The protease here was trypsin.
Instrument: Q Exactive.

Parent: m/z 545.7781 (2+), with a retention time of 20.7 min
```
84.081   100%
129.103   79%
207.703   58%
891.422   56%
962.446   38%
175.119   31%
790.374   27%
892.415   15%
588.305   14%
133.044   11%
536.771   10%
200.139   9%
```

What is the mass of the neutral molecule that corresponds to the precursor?
1089.542 Da [(m/z − 1.00728) × 2].

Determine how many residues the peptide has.
Its length is 10 residues.

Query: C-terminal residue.
Arginine (R)

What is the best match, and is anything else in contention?
1. KATSDAINDR: 0.99

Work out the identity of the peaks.
y(1) 175.119, y(5) 588.305, y(7) 790.374, y(8) 891.422, y(9) 962.446, b(2) 200.139, prec-H2O++ 536.771, K-NH3 immonium 84.081

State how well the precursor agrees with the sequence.
Error in ppm: +0.2 (calculated m/z 545.7780).

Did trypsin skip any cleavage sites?
1, C-terminal to K1.

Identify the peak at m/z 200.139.
The ion b(2) gives the peak at m/z 200.139; it corresponds to the first 2 residues (KA), charge 1+.

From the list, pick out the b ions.
b2.